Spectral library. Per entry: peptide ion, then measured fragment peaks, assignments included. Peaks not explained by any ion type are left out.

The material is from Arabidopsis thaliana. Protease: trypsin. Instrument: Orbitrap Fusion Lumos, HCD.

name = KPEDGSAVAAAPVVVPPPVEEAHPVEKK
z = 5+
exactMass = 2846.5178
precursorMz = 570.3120
Mass,INTENSITY,Annotation
169.134,16,internal PV-CO
197.129,19,internal PV
275.208,5,y2
296.197,21,internal PVV
327.204,5,a3
395.266,8,internal PVVV
428.215,9,b9++
453.914,8,y12+++
463.732,10,b10++
486.265,34,y13+++
499.253,12,b11++
547.779,11,b12++
597.308,6,b13++
600.372,11,y5
614.278,4,b6
617.684,4,y17+++
631.842,23,y11++
680.367,51,y12++
685.316,33,b7
720.381,5,y13-NH3++
728.894,100,y13++
778.426,8,y14++
784.385,16,b8
855.415,11,b9
926.457,9,b10
997.494,27,b11
1193.612,4,b13
1262.670,9,y11
1359.717,5,y12
Certainty: 99%

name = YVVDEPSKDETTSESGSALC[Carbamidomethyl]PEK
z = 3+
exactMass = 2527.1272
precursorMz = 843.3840
Mass,INTENSITY,Annotation
189.087,5,internal TS
199.108,4,internal EP-CO
215.103,9,internal VD
216.135,4,internal SK
217.082,6,internal SE
227.103,10,internal EP
235.144,100,a2
245.077,7,internal DE
258.145,4,y2-H2O
263.140,61,b2
276.156,5,y2
313.188,12,internal PSK
344.146,9,internal VDE
355.198,5,y3-H2O
362.208,5,b3
373.209,75,y3
387.135,5,internal C[Carbamidomethyl]PE
428.215,5,internal PSKD
477.235,7,b4
515.230,7,y4-H2O
516.218,7,y4-NH3
533.240,37,y4
539.248,4,y10++
557.258,7,internal PSKDE
606.278,6,b5
646.325,15,y5
658.305,10,internal PSKDET
717.359,13,y6
804.393,12,y7
861.415,29,y8
948.447,39,y9
952.936,4,y18-H2O++
961.940,13,y18++
1017.451,5,y19-H2O++
1059.475,4,y10-H2O
1077.490,12,y10
1133.505,9,y21++
1145.509,11,b10-NH3
1162.525,5,b10
1164.522,17,y11
1263.574,4,b11
1265.568,9,y12
1366.612,6,y13
1610.682,5,y15
Certainty: 99%

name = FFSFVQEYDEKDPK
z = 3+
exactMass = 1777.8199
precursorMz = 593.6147
Mass,INTENSITY,Annotation
147.113,10,y1
207.113,15,internal FS-CO
226.156,13,y2-H2O
228.135,4,internal VQ
235.108,20,internal FS
244.166,100,y2
258.109,3,internal QE
267.150,60,a2
295.145,15,b2
334.177,5,internal SFV
364.166,9,b3-H2O
373.173,4,internal DEK
382.178,7,b3
462.236,3,internal SFVQ
488.201,4,internal DEKD
511.237,2,b4-H2O
567.265,2,y9-H2O++
576.267,3,y9++
616.332,4,y5
625.803,4,y10++
731.363,6,y6
742.853,11,y12++
816.387,3,y13++
894.424,8,y7
1023.468,10,y8
1134.503,6,y9-NH3
1151.527,8,y9
1250.595,4,y10
Certainty: 99%

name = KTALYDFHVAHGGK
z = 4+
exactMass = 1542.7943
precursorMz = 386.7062
Mass,INTENSITY,Annotation
130.087,14,y1-NH3
136.076,100,imm. Y
145.097,47,internal TA-CO
147.113,21,y1
155.082,7,internal TA-H2O
157.134,35,internal AL-CO
173.092,26,internal TA
185.129,16,internal AL
204.135,13,y2
209.140,9,internal HV-CO
235.799,10,y7+++
237.135,8,internal HV
261.156,46,y3
279.098,13,internal YD
284.162,7,b3-NH3
284.665,8,y6++
284.821,12,y8+++
285.135,16,internal FH
301.188,8,b3
308.172,8,internal HVA
353.194,45,y7++
384.204,6,internal FHV
392.183,8,internal LYD
397.247,6,b4-NH3
398.216,24,y4
400.163,17,internal DFH
414.272,14,b4
426.728,24,y8++
469.253,43,y5
484.242,24,y9++
499.232,6,internal DFHV
556.769,11,y10-H2O++
563.226,8,internal YDFH
565.774,34,y10++
568.321,42,y6
622.316,13,y11++
705.380,22,y7
852.448,10,y8
967.473,14,y9
1130.536,6,y10
Certainty: 99%